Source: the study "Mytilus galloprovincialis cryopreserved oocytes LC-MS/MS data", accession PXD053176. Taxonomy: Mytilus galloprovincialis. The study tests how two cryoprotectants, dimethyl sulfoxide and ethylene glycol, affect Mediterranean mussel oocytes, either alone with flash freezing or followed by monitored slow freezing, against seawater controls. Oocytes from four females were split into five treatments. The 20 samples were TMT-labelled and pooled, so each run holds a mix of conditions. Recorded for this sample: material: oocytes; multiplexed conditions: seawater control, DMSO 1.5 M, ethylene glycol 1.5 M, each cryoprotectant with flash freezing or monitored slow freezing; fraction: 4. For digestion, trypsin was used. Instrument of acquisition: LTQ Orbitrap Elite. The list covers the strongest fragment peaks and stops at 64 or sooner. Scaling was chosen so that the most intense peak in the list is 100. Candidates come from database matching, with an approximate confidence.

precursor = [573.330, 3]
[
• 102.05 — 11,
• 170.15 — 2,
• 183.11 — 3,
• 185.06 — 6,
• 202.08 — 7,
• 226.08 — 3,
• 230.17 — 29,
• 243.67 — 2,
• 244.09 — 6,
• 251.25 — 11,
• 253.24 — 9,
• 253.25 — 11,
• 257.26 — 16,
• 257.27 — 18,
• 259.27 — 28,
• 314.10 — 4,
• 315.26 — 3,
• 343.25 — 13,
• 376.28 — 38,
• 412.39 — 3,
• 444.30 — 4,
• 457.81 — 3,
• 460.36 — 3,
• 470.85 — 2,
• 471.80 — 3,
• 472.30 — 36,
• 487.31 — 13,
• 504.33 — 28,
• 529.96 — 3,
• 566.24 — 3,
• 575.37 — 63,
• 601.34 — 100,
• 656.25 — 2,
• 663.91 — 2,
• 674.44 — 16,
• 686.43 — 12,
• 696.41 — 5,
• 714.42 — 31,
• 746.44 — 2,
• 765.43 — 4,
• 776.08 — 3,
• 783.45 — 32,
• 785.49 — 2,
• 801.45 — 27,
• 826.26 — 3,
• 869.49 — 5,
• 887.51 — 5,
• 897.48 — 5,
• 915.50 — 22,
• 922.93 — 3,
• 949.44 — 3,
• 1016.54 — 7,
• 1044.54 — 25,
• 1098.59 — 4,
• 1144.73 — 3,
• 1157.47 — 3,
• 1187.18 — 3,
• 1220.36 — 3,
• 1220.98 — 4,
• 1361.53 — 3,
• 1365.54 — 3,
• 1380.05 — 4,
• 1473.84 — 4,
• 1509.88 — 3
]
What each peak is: E immonium 102.05, internal-SN 202.08, internal-NE-H2O 226.08, whole tag 230.17, internal-NE 244.09, a1 315.26, b1 343.25, y1 376.28, a2 444.30, b2 472.30, y2-NH3 487.31, y2 504.33, y3 575.37, b3 601.34, y4 674.44, a4 686.43, b4-H2O 696.41, b4 714.42, b5-H2O 783.45, b5 801.45, a6 887.51, b6-H2O 897.48, b6 915.50, a7 1016.54, b7 1044.54
Candidate sequences:
1. (+229.16)-LEEISNEVAQK(+229.16), 99%
Molecular formula: C69[13C]8H130N16[15N]2O25
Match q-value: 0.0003
Protein match: Vitellogenin (MGAL_10B083961, A0A8B6F3S5)
Taxon: Mytilus galloprovincialis
Precursor neutral mass: 1716.968 Da
Residues whose order the peaks leave open: none